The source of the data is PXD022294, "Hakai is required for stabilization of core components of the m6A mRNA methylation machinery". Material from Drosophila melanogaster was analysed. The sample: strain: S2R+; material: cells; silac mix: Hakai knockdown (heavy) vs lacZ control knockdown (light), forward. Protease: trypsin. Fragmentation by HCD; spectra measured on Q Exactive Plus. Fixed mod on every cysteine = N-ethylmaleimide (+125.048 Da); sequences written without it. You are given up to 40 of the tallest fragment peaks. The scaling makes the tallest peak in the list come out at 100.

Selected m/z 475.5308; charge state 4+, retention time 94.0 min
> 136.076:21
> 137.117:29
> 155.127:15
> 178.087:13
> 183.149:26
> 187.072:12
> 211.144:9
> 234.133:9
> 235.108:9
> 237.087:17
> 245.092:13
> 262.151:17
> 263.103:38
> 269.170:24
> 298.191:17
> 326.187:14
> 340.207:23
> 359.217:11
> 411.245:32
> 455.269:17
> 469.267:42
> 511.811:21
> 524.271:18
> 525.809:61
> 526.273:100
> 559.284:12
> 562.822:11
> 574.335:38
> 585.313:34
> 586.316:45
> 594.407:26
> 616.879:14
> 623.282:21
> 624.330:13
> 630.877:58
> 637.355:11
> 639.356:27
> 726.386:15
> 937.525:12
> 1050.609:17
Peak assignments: 137.117 [y1-H2O], 155.127 [y1], 183.149 [int. IP-CO], 187.072 [int. DA], 211.144 [int. IP], 269.170 [y2], 340.207 [y3], 411.245 [y4], 469.267 [b7²⁺], 525.809 [b8²⁺], 526.273 [y5], 574.335 [b9²⁺], 630.877 [b10²⁺], 639.356 [y6], 937.525 [b7], 1050.609 [b8]
Sequence: K(+8.01)HVLQWHIPIIDAANK(+8.01)
Conf.: 99%
PTMs: a heavy SILAC label on K1 and a heavy SILAC label on K16
Chemical formula: C76[13C]12H139N21[15N]4O21
Theoretical neutral mass: 1898.0861 Da
Bonds covered: 9 of 15
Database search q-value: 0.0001
Order not fixed by the main ion series: K1-H7